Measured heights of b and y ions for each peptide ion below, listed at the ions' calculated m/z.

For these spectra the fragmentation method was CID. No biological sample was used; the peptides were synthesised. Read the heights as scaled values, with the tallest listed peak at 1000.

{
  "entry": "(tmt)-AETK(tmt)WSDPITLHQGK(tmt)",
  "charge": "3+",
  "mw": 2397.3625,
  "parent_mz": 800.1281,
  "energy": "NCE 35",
  "peak_mz": [349.711,376.276,430.250,433.297,444.781,456.777,537.821,561.356,581.337,638.851,662.875,687.377,698.415,743.919,755.914,811.499,850.985,912.546,919.514,934.543,983.544,985.067,1012.054,1049.589,1122.683,1276.694],
  "abundance": [30,40,20,90,20,20,10,210,30,1000,10,30,120,70,20,30,60,40,60,10,70,30,10,10,380,150],
  "ann": ["y(4)²⁺","y(1)","b(2)","y(2)","b(4)²⁺","y(6)²⁺","b(5)²⁺","y(3)","b(6)²⁺","b(7)²⁺","y(10)²⁺","b(8)²⁺","y(4)","b(9)²⁺","y(11)²⁺","y(5)","b(11)²⁺","y(6)","b(12)²⁺","y(12)²⁺","b(13)²⁺","y(13)²⁺","b(14)²⁺","y(14)²⁺","y(8)","b(7)"]
}

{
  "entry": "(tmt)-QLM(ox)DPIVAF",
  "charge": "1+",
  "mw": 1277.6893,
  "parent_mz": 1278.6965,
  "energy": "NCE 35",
  "peak_mz": [358.229,471.313,618.348,733.375,830.428,921.475,943.512,1042.580,1113.618],
  "abundance": [23,80,68,1000,23,11,318,716,705],
  "ann": ["b(1)","b(2)","b(3)","b(4)","b(5)","y(8)","b(6)","b(7)","b(8)"]
}

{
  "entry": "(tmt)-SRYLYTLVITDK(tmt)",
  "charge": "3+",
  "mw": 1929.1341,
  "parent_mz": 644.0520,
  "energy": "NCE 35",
  "peak_mz": [353.221,375.229,376.276,456.761,473.303,491.303,507.285,509.821,563.827,591.353,592.350,613.361,669.903,705.434,720.427,777.940,804.503,807.477,912.514,917.587,1013.562,1126.646,1225.714],
  "abundance": [10,20,270,10,10,170,100,10,500,60,490,1000,430,350,150,280,100,10,10,20,20,70,70],
  "ann": ["y(4)²⁺","b(4)²⁺","y(1)","b(5)²⁺","b(2)","y(2)","b(6)²⁺","y(7)²⁺","b(7)²⁺","y(8)²⁺","y(3)","b(8)²⁺","b(9)²⁺","y(4)","b(10)²⁺","b(11)²⁺","y(5)","y(11)²⁺","b(5)","y(6)","b(6)","b(7)","b(8)"]
}

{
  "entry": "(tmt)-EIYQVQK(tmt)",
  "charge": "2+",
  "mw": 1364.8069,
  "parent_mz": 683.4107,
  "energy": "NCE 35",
  "peak_mz": [359.213,376.276,447.766,472.297,504.334,603.403,635.360,731.461,763.419,862.487,894.525,990.546,1007.609],
  "abundance": [850,450,10,580,610,550,490,370,720,570,1000,320,610],
  "ann": ["b(1)","y(1)","y(5)²⁺","b(2)","y(2)","y(3)","b(3)","y(4)","b(4)","b(5)","y(5)","b(6)","y(6)"]
}

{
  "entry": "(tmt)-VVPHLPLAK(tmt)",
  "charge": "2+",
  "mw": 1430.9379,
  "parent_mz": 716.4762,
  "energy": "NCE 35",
  "peak_mz": [329.239,331.713,376.276,388.255,428.307,447.313,454.300,502.826,525.360,528.842,552.361,560.397,657.450,662.419,770.534,775.503,907.593,985.640,1004.645,1056.677,1103.714],
  "abundance": [390,20,120,10,590,90,30,40,10,10,50,30,950,190,160,340,80,20,1000,60,100],
  "ann": ["b(1)","b(4)²⁺","y(1)","b(5)²⁺","b(2)","y(2)","y(6)²⁺","y(7)²⁺","b(3)","b(8)²⁺","y(8)²⁺","y(3)","y(4)","b(4)","y(5)","b(5)","y(6)","b(7)","y(7)","b(8)","y(8)"]
}

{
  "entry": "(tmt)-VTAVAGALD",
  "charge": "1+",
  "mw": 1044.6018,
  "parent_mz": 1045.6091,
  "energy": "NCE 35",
  "peak_mz": [329.239,430.286,501.323,600.392,671.429,728.450,799.488,912.572],
  "abundance": [40,110,280,490,420,450,1000,740],
  "ann": ["b(1)","b(2)","b(3)","b(4)","b(5)","b(6)","b(7)","b(8)"]
}

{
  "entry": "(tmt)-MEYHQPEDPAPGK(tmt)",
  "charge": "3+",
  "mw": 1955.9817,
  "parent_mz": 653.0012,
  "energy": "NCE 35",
  "peak_mz": [265.679,301.197,349.724,376.276,395.691,407.237,433.297,459.721,490.253,520.285,530.350,572.768,584.314,601.387,630.282,678.808,698.440,714.327,734.375,762.853,790.376,791.364,813.467,918.434,942.509,1039.562,1259.556],
  "abundance": [40,10,20,20,40,10,20,250,70,210,350,110,30,30,1000,30,520,220,30,20,120,60,60,210,10,90,20],
  "ann": ["y(3)²⁺","y(4)²⁺","y(5)²⁺","y(1)","b(4)²⁺","y(6)²⁺","y(2)","b(5)²⁺","b(2)","y(8)²⁺","y(3)","b(7)²⁺","y(9)²⁺","y(4)","b(8)²⁺","b(9)²⁺","y(5)","b(10)²⁺","y(11)²⁺","b(11)²⁺","b(4)","b(12)²⁺","y(6)","b(5)","y(7)","y(8)","b(8)"]
}

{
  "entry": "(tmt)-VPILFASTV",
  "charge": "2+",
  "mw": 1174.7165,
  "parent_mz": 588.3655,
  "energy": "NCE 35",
  "peak_mz": [219.134,306.166,329.239,377.203,524.271,539.375,637.356,652.460,799.528,847.492,870.565,957.597],
  "abundance": [333,333,667,333,500,833,167,500,833,667,1000,1000],
  "ann": ["y(2)","y(3)","b(1)","y(4)","y(5)","b(3)","y(6)","b(4)","b(5)","y(8)","b(6)","b(7)"]
}

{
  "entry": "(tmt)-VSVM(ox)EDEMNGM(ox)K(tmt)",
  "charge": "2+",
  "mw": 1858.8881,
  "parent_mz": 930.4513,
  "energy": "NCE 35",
  "peak_mz": [329.239,376.276,416.271,477.733,515.339,523.311,580.333,599.768,662.374,673.285,694.376,766.336,791.417,825.416,906.444,954.459,1035.487,1069.486,1166.527,1198.528,1280.570,1337.591,1345.564,1444.632,1484.627,1531.664],
  "abundance": [288,303,136,30,288,30,121,45,76,45,106,30,318,212,1000,803,227,242,106,151,106,106,242,76,61,273],
  "ann": ["b(1)","y(1)","b(2)","y(6)²⁺","b(3)","y(2)","y(3)","y(8)²⁺","b(4)","y(9)²⁺","y(4)","y(11)²⁺","b(5)","y(5)","b(6)","y(6)","b(7)","y(7)","b(8)","y(8)","b(9)","b(10)","y(9)","y(10)","b(11)","y(11)"]
}

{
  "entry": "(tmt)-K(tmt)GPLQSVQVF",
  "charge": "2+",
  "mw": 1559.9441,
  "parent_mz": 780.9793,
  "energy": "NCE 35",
  "peak_mz": [492.282,535.342,584.876,587.428,644.450,648.906,698.440,707.372,741.502,854.586,982.645,1069.677,1168.745],
  "abundance": [70,120,150,40,50,1000,340,20,10,20,30,20,50],
  "ann": ["y(4)","b(6)²⁺","b(7)²⁺","b(1)","b(2)","b(8)²⁺","b(9)²⁺","y(6)","b(3)","b(4)","b(5)","b(6)","b(7)"]
}

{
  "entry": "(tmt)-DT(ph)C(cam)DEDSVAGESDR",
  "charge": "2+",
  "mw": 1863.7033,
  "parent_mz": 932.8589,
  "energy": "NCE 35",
  "peak_mz": [345.197,367.177,377.178,506.221,526.211,532.728,563.242,634.279,670.257,686.242,733.348,760.764,801.269,820.380,935.406,1045.338,1064.449,1132.370,1179.476,1231.439,1302.476,1339.507,1359.497,1488.540,1520.521,1575.572,1690.599],
  "abundance": [190,20,130,40,160,20,150,240,30,60,70,30,400,1000,20,530,520,20,100,30,120,650,20,80,80,20,80],
  "ann": ["b(1)","y(7)²⁺","y(3)","y(4)","b(2)","y(10)²⁺","y(5)","y(6)","y(12)²⁺","b(3)","y(7)","y(13)²⁺","b(4)","y(8)","y(9)","b(6)","y(10)","b(7)","y(11)","b(8)","b(9)","y(12)","b(10)","b(11)","y(13)","b(12)","b(13)"]
}

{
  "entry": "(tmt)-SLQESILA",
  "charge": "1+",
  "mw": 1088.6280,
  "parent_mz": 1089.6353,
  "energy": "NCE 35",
  "peak_mz": [430.286,558.345,687.387,773.440,774.419,887.504,1000.588],
  "abundance": [40,90,230,40,450,890,1000],
  "ann": ["b(2)","b(3)","b(4)","y(7)","b(5)","b(6)","b(7)"]
}